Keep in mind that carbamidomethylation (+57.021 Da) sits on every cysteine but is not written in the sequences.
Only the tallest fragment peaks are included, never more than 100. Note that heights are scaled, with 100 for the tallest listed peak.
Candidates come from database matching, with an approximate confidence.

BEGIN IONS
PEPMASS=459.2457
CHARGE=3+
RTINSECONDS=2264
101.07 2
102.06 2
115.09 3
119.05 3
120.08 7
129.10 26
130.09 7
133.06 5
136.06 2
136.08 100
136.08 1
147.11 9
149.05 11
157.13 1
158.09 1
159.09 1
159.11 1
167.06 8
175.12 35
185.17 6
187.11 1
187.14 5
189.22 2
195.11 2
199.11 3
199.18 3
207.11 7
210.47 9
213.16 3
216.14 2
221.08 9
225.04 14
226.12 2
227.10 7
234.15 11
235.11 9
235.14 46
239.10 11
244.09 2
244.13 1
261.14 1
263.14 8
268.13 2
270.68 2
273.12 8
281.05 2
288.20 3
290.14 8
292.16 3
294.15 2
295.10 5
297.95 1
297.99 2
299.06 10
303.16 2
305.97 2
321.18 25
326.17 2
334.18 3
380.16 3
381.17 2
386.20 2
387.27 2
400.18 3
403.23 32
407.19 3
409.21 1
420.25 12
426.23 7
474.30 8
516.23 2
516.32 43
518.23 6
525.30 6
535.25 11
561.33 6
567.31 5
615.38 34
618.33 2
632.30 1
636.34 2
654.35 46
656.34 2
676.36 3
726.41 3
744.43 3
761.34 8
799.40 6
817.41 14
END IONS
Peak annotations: 101.07 Q immonium | 102.06 E immonium | 136.08 Y immonium | 158.09 y1-NH3 | 175.12 y1 | 185.17 int VI-CO | 199.11 int PE-CO | 213.16 int VI | 216.14 int KD-CO | 226.12 int QP | 227.10 int PE | 244.09 int DQ | 244.13 int KD | 268.13 b4++ | 273.12 y2-NH3 | 290.14 y2 | 292.16 b2 | 326.17 int PEV | 381.17 b6++ | 386.20 y3-NH3 | 403.23 y3 | 407.19 b3 | 516.32 y4 | 518.23 b4-NH3 | 535.25 b4 | 615.38 y5 | 632.30 b5 | 726.41 y6-H2O | 744.43 y6 | 761.34 b6
Peptide candidates:
* YKDQPEVIIDR (confidence 0.99)
Modifications: none | Formula: C61H98N16O20 | Calculated mass: 1374.7143 Da | Matched intensity: 45% | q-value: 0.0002 | Source protein: Polysaccharide deacetylase (CD630_13190, Q18BI3) | Location: 191-201 | Organism: Clostridioides difficile

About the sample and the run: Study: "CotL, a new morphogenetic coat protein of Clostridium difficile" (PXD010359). Sampled organism(s): Clostridioides difficile 630. Sample conditions: strain: 630; material: spores; extract: total spore proteins, urea 8 M. Protein digestion was performed with trypsin. Instrument = Q Exactive HF; fragmentation = HCD.